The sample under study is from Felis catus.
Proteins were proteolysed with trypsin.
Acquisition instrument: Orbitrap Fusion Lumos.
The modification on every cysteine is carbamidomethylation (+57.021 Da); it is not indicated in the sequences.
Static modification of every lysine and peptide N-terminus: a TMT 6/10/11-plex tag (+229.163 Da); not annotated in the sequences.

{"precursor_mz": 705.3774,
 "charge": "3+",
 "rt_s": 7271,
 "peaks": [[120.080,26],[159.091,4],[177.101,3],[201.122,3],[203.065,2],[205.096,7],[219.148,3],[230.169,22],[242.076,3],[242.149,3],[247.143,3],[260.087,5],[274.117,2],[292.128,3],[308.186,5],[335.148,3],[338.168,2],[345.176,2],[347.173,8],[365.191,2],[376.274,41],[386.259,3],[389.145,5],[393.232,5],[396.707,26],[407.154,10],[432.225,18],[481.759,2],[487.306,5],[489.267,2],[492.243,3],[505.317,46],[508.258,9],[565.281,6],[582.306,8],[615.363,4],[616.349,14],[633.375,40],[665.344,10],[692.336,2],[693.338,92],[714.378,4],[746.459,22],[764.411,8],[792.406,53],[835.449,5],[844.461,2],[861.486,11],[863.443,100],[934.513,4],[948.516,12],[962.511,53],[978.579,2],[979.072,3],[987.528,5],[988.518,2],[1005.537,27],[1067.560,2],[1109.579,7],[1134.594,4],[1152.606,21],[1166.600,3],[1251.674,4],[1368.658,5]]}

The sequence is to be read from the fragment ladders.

With a charge of 3+, the precursor at m/z 705.3774 amounts to 2113.110 Da as a neutral molecule.

Take water plus a proton (19.018) as the start and read the y series from the C-terminus:
y1 376.274: +357.256 = K(+229.16)
y2 505.317: +129.043 = E
y3 633.375: +128.058 = Q
y4 746.459: +113.084 = L/I
y5 861.486: +115.027 = D
y6 948.516: +87.030 = S
y7 1005.537: +57.021 = G
y8 1152.606: +147.069 = F
y9 1251.674: +99.068 = V
Taking the last y ion from MH+ leaves 862.44 = a gap, left open

Start at 1.007 (a proton) and follow the b series from the N-terminus:
b1 393.232: +392.225 = Y with the terminal +229.16
b2 508.258: +115.026 = D
b3 565.281: +57.023 = G
b4 693.338: +128.057 = Q
b5 792.406: +99.068 = V
b6 863.443: +71.037 = A
b7 962.511: +99.068 = V
b8 1109.579: +147.068 = F
b9 1166.600: +57.021 = G
b11 1368.658: +202.058 = possibly A + M, or D + S

YDGQVAVFGSDLQEK matches; calculated mass 2113.110 Da. The ladders do not distinguish L from I.

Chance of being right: 0.99
Ions assigned:
ion	m/z
b(6)	863.443
b(4)	693.338
b(7)	962.511
b(5)	792.406
y(2)	505.317
y(1)	376.274
y(3)	633.375
y(7)	1005.537
immonium F	120.080
whole tag	230.169
y(4)	746.459
y(8)	1152.606
y(3)-NH3	616.349
y(6)	948.516
y(5)	861.486
internal-FGSD	407.154
a(4)	665.344
b(2)	508.258
a(5)	764.411
internal-FG	205.096
b(8)	1109.579
b(3)	565.281
a(6)	835.449
y(7)-H2O	987.528
internal-GSD	260.087
b(11)	1368.658
y(3)-H2O^2	308.186
y(2)-H2O	487.306
b(1)	393.232
a(7)	934.513
y(3)-H2O	615.363
y(9)	1251.674
y(8)-H2O	1134.594
internal-GSD-H2O	242.076
internal-VF-CO	219.148
b(9)	1166.600
internal-FGS	292.128
internal-LQ	242.149
internal-VF	247.143
internal-FG-CO	177.101
y(5)-NH3	844.461
y(7)-NH3	988.518
internal-FGS-H2O	274.117
internal-SD	203.065